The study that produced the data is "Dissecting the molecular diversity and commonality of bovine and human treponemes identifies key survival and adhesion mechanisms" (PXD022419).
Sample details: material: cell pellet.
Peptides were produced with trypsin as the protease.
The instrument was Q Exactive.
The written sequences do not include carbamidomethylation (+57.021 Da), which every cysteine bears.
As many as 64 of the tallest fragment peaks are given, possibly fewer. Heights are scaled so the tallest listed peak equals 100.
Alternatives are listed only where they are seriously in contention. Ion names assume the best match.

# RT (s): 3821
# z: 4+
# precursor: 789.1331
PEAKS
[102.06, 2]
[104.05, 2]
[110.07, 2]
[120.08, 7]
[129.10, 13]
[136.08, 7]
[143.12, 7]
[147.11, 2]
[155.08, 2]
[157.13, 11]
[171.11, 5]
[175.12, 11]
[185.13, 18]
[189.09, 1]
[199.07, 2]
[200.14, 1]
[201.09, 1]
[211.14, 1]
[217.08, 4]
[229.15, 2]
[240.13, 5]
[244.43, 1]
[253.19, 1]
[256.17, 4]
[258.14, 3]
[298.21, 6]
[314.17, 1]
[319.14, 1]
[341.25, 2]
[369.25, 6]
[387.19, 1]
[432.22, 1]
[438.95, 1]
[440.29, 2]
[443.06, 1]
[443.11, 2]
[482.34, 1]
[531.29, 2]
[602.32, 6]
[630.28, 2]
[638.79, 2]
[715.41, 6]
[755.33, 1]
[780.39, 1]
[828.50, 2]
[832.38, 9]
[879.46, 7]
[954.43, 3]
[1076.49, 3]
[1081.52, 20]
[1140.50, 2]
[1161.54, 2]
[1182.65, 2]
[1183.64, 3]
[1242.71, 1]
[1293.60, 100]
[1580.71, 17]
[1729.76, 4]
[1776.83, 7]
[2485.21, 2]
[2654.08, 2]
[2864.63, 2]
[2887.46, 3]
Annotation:
1293.60 → y11
1081.52 → y9
185.13 → b2
1580.71 → y14
157.13 → a2
175.12 → y1
879.46 → y7
120.08 → immonium F
298.21 → b3
369.25 → b4
217.08 → internal-TD
256.17 → internal-AIA
638.79 → y11-NH3²⁺
104.05 → immonium M
199.07 → internal-TD-H2O
1182.65 → b12
102.06 → immonium E
341.25 → a4
201.09 → internal-AE
755.33 → y13²⁺
189.09 → internal-TD-CO
314.17 → internal-LAE
482.34 → b5
Matches:
#1 LAIALAEKEGADM(+15.99)LMATDPDSDRFACAVR: 55%
#2 LAIALAEKEGADMLM(+15.99)ATDPDSDRFACAVR: 35%
Same sequence; the site is what is uncertain.
Observed mass: 3152.503 Da
Likely also present: GLSEESFLLAVQER/2 at m/z 789.41, with b2 171.11, b3 258.14, b4 387.19, y3 432.22, y4 531.29, y5 602.32, y6 715.41